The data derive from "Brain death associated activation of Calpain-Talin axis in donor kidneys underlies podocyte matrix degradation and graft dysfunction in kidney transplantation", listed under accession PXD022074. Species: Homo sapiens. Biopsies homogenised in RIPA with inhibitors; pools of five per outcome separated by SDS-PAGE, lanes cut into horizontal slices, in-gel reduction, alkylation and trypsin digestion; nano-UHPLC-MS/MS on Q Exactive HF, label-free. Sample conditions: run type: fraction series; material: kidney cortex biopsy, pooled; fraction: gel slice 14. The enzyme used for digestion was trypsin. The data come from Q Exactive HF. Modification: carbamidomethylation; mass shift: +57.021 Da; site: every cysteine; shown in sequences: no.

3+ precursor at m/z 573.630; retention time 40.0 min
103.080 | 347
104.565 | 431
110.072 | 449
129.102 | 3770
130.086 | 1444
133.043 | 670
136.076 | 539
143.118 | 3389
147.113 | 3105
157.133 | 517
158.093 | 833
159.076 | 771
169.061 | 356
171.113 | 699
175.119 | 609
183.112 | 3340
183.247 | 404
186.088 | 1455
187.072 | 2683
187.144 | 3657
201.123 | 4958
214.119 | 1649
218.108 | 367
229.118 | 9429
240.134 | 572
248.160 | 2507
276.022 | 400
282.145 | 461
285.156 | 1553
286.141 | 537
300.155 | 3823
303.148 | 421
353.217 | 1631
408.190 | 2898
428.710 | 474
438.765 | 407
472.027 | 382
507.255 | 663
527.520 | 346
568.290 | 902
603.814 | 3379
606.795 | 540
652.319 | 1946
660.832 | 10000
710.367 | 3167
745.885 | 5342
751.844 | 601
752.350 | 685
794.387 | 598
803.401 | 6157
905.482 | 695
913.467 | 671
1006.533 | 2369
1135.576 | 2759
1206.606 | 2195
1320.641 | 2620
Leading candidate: IDAVNAETIREVCTK [0.99]
PTMs: only the fixed ones | Share of listed intensity explained: 81% | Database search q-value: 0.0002 | From protein: Mitochondrial-processing peptidase subunit beta (PMPCB, O75439) | Taxon: Homo sapiens | Neutral mass: 1717.868 Da | Stretches of unproven order: I9-E11
Peak annotations: 129.102 y1-18, 130.086 y1-17, 133.043 immonium C(cam), 143.118 internal AV-28, 147.113 y1, 158.093 internal NA-28, 159.076 internal DA-28, 171.113 internal AV, 186.088 internal NA, 187.072 internal DA, 201.123 a2, 214.119 internal VN, 229.118 b2, 248.160 y2, 282.145 b3-18, 285.156 internal AVN, 286.141 internal DAV, 300.155 b3, 408.190 y3, 507.255 y4, 568.290 y9(2+), 603.814 y10(2+), 652.319 y11-17(2+), 660.832 y11(2+), 710.367 y12(2+), 745.885 y13(2+), 794.387 y14-18(2+), 803.401 y14(2+), 905.482 y7, 1006.533 y8, 1135.576 y9, 1206.606 y10